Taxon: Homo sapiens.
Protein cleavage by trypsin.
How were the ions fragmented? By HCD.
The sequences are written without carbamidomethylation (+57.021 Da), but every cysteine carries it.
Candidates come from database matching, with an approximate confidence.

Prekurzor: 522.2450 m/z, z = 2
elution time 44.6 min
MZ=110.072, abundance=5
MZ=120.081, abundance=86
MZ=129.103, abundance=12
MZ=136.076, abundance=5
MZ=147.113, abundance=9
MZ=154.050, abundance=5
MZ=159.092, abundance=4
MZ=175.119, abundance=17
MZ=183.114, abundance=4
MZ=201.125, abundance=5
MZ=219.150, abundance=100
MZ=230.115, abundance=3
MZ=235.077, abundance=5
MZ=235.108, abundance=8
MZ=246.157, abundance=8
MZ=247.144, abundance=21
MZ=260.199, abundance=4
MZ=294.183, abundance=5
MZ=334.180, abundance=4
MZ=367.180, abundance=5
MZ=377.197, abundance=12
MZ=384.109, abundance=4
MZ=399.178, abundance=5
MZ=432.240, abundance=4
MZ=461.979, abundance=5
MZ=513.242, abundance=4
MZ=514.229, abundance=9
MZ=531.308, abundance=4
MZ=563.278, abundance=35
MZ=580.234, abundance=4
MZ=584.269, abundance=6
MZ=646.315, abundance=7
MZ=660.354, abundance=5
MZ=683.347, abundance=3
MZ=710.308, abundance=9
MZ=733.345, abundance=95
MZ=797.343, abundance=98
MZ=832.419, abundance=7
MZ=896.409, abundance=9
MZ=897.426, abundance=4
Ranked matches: {"FVSM(ox)WMAR": "99%"}
Formula: C47H70N12O11S2; Monoisotopic mass: 1042.4728 Da; Mass error: +2.5 ppm; Intensity explained: 83%; Bond coverage: 7 of 7; Source protein: Membralin (TMEM259, Q4ZIN3); Protein positions: 294-301; Neutral mass: 1042.475 Da; Order taken from the database: none
Assignments:
mz,ion
175.119,y1
246.157,y2
377.197,y3
563.278,y4
710.308,y5
797.343,y6
399.178,y6^2
896.409,y7
247.144,b2
334.180,b3
646.315,y5-CH4SO
733.345,y6-CH4SO
367.180,y6-CH4SO^2
832.419,y7-CH4SO
219.150,a2
513.242,precursor-H2O^2
235.077,SM(ox) internal
120.081,F immonium
159.092,W immonium